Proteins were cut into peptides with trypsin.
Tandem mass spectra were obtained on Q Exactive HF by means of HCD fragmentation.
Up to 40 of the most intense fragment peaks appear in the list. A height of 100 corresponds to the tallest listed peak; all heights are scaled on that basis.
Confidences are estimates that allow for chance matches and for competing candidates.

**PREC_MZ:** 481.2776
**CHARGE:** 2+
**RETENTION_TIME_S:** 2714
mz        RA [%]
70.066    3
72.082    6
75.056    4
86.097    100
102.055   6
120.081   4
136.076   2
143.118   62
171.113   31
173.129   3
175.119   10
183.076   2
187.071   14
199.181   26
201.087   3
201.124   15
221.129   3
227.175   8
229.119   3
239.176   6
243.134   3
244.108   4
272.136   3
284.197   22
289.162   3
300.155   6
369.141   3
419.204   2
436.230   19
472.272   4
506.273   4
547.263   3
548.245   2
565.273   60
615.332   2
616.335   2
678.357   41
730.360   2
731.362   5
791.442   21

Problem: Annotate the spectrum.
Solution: Imm-L/I at 86.10, Imm-E at 102.06, Imm-F at 120.08, a2 at 143.12, b2 at 171.11, y1 at 175.12, internal IL-CO at 199.18, internal IL at 227.18, internal IE at 243.13, y2-NH3 at 272.14, b3 at 284.20, y2 at 289.16, y3-NH3 at 419.20, y3 at 436.23, p-H2O^2 at 472.27, y4-H2O at 547.26, y4-NH3 at 548.25, y4 at 565.27, y5 at 678.36, y6 at 791.44

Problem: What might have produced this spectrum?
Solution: GILIEFNR
How sure: secure
Runners-up: none in contention

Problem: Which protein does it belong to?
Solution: Photosystem I reaction center subunit IX (psaJ, Q55329), residues 24 to 31.

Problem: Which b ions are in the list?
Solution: b2 and b3.

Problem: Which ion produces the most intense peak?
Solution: For m/z 86.097, the assignment is Imm-L/I: the immonium ion of leucine or isoleucine.

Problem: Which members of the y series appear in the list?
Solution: y1, y2, y3, y4, y5 and y6.